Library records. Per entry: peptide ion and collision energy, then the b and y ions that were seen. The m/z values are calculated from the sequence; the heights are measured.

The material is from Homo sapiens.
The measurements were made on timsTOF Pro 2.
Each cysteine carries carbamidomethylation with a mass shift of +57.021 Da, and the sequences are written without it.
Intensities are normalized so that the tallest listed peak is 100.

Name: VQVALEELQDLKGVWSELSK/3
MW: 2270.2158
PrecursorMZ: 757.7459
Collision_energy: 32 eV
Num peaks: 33
228.13 21 b2
234.14 8 y2
327.20 38 b3
347.23 16 y3
398.24 52 b4
476.27 12 y4
511.32 9 b5
517.29 7 y9++
563.30 11 y5
631.34 22 y11++
640.37 11 b6
683.88 7 b12++
695.37 9 y12++
712.39 7 b13++
749.38 34 y6
751.91 22 y13++
769.41 7 b7
816.44 25 y14++
848.45 19 y7
880.96 11 y15++
882.49 12 b8
898.48 3 b16++
905.47 10 y8
937.50 32 y16++
973.02 73 y17++
1010.55 4 b9
1022.55 100 y18++
1086.58 7 y19++
1146.65 3 y10
1238.66 8 b11
1261.68 4 y11
1389.74 3 y12
1502.82 3 y13

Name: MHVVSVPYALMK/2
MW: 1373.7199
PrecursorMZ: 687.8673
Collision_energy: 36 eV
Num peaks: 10
269.11 74 b2
368.18 91 b3
467.24 13 b4
625.34 38 y5
653.34 30 b6
722.39 100 y6
908.49 14 y8
984.50 34 b9
1007.56 96 y9
1106.63 64 y10

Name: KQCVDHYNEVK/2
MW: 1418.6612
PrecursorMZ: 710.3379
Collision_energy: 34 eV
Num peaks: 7
246.18 54 y2
257.16 100 b2
516.26 62 b4
652.33 13 y5
904.42 44 y7
1003.48 13 y8
1273.56 13 b10

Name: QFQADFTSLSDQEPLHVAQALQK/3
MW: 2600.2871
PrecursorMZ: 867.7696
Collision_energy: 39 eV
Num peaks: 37
275.17 55 y2
276.13 50 b2
388.26 60 y3
404.19 33 b3
447.76 32 y8++
459.29 19 y4
475.23 49 b4
552.83 70 y10++
587.35 43 y5
590.26 38 b5
617.35 45 y11++
658.39 56 y6
681.38 95 y12++
737.33 18 b6
738.89 47 y13++
757.46 22 y7
782.41 90 y14++
838.37 29 b7
838.95 32 y15++
882.47 98 y16++
894.52 17 y8
932.99 40 y17++
972.46 41 b17++
1006.53 8 y18++
1007.60 27 y9
1064.04 54 y19++
1072.01 51 b19++
1099.56 100 y20++
1104.65 87 y10
1107.53 7 b20++
1163.59 25 y21++
1164.07 8 b21++
1233.69 32 y11
1237.12 46 y22++
1361.75 15 y12
1476.78 18 y13
1563.81 19 y14

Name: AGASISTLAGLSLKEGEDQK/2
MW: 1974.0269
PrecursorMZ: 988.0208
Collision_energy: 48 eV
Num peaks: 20
275.17 63 y2
390.20 100 y3
400.22 29 b5
576.26 59 y5
588.30 63 b7
701.38 46 b8
705.30 29 y6
833.40 30 y7
942.53 13 b11
946.48 20 y8
1029.56 46 b12
1033.52 76 y9
1146.60 14 y10
1203.62 55 y11
1270.74 46 b14
1274.66 80 y12
1387.74 32 y13
1399.78 42 b15
1488.79 61 y14
1575.82 51 y15

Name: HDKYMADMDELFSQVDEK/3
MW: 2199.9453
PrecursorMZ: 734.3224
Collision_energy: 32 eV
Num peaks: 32
253.09 8 b2
276.16 17 y2
338.15 84 b5++
391.18 32 y3
431.18 75 b7++
490.25 8 y4
496.70 78 b8++
544.25 52 b4
554.22 45 b9++
618.31 28 y5
618.74 73 b10++
675.28 33 b11++
675.29 40 b5
705.34 58 y6
728.32 45 y12++
746.33 30 b6
748.81 30 b12++
792.33 64 b13++
852.41 100 y7
856.36 34 b14++
861.36 45 b7
963.41 17 b16++
965.49 45 y8
974.94 21 y16++
992.40 18 b8
1094.54 19 y9
1107.42 41 b9
1209.56 69 y10
1236.47 28 b10
1340.60 19 y11
1349.55 9 b11
1583.65 36 b13

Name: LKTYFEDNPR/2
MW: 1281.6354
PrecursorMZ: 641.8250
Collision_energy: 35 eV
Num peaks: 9
242.19 53 b2
343.23 55 b3
386.21 20 y3
501.24 45 y4
630.28 43 y5
777.35 45 y6
782.41 61 b6
940.42 20 y7
1041.46 100 y8